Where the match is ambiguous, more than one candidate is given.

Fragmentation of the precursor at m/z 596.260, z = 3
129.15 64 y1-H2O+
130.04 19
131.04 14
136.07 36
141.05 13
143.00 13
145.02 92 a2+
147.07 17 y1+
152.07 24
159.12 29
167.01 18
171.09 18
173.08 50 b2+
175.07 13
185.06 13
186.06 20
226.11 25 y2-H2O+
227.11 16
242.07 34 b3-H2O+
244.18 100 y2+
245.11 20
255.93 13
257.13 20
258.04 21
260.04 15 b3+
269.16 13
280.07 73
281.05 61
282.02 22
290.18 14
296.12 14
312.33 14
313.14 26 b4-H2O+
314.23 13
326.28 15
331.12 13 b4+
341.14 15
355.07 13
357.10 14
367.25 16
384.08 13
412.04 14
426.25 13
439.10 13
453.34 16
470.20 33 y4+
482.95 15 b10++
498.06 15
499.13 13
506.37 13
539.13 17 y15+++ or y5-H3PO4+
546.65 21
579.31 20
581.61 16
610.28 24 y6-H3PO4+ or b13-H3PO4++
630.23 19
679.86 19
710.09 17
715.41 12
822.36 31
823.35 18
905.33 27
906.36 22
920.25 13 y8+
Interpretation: TASAVAGKT[Phospho]PDAS[Phospho]PEPK, 99%
Modifications: phosphorylation on T9 and phosphorylation on S13
Chemical formula: C69H117N19O32P2
Explained intensity: 36%
Backbone bonds with an ion: 8 of 16
Order not fixed by the main ion series: T1-A2, V5-T9, D11-S13, P14-E15

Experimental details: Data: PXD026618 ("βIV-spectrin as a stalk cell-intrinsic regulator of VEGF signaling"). The specimen is from Mus musculus. Experimental condition: material: endothelial cells; extract: phosphopeptide enrichment, TiO2. The instrument used was Orbitrap Fusion Lumos. Fragment masses are of low resolution, good to about 0.5 m/z.